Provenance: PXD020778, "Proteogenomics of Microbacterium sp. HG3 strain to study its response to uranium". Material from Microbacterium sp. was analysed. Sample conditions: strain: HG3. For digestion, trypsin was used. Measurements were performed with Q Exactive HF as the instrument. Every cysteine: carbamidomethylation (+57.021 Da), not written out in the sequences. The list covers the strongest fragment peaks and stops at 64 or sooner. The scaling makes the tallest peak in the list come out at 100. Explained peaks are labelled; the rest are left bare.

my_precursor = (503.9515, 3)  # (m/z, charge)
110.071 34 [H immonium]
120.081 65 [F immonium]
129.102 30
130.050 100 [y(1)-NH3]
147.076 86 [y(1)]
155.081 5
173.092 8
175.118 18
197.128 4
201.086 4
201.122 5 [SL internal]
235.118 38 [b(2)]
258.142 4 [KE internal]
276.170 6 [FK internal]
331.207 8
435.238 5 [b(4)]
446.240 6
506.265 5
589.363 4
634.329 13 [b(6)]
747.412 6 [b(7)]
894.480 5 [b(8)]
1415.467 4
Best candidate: HPSLAQIFKEVIQ
Posterior probability: 99%
Lower-ranked matches: none in contention
Modifications: none
Molecular formula: C70H112N18O19
Precursor mass error: -1.6 ppm
Intensity explained: 79%
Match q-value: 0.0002
Order not shown by the fragments: H1-P2, S3-L4, A5-Q6, K9-I12